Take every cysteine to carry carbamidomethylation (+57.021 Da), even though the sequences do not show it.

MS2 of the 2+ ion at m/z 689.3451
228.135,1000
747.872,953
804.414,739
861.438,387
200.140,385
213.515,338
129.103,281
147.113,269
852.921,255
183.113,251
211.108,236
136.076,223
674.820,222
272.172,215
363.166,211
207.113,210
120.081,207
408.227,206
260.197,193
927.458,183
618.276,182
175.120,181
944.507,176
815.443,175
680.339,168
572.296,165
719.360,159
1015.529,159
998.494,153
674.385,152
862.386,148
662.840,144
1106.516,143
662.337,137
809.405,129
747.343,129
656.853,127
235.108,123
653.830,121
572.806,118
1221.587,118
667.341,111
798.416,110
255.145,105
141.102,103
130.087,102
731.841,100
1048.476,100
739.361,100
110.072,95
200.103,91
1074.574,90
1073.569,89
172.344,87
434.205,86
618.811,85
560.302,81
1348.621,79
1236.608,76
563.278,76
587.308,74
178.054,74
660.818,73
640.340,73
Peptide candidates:
1. AYQAESAATGRPR	0.99
Chemical formula: C57H92N20O20 | Calculated monoisotopic mass: 1376.6797 Da | Bond coverage: 7 of 12 | Precursor neutral mass: 1376.676 Da | Residues the ladder does not order: S6-R11
Assignments:
y1	175.120
y2	272.172
y8	815.443
y8++	408.227
y10	1015.529
y11++	572.296
y12++	653.830
b2	235.108
b3	363.166
b4	434.205
b11	1106.516
y2-NH3	255.145
y8-NH3	798.416
y9-NH3	927.458
y10-NH3	998.494
a2	207.113
prec-H2O++	680.339
immonium Y	136.076

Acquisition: Origin (species): Danio rerio. Proteolytic enzyme: trypsin. Acquired on Q Exactive HF with HCD.